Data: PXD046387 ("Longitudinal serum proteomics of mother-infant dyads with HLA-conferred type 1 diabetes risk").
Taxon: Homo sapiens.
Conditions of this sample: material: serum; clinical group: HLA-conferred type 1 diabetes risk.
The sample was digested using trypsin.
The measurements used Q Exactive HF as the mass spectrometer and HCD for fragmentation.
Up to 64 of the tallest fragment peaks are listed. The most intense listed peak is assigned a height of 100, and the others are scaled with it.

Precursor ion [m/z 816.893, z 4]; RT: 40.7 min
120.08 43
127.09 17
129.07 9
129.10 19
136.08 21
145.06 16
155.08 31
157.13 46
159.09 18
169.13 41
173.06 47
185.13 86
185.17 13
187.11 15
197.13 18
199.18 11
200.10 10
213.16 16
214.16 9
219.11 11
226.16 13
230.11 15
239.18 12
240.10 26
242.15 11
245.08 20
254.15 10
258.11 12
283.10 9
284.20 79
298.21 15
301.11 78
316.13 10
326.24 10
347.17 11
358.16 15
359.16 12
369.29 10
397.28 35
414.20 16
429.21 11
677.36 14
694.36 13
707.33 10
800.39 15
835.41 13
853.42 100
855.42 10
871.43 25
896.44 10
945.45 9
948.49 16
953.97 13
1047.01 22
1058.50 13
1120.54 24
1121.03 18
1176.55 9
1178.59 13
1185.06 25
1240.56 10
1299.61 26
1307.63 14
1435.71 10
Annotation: 301.11 is b2, 173.06 is b1, 120.08 is imm(F), 1299.61 is y21++, 1185.06 is y19++, 1120.54 is y18++, 1047.01 is y17++, 129.10 is y1-H2O, 159.09 is imm(W), 145.06 is a1, 414.20 is b3, 948.49 is y8, 1307.63 is y11, 1178.59 is y10, 953.97 is y16++, 359.16 is int(TQE), 347.17 is y3-H2O, 254.15 is int(GPV), 1240.56 is y20-NH3++, 896.44 is b8, 1435.71 is y12, 283.10 is b2-H2O, 1176.55 is y19-NH3++, 945.45 is y16-NH3++
Proposed peptide: (carb)-EQLGPVTQEFWDNLEKETEGLRQEMSK (0.40)
Precursor neutral mass: 3263.543 Da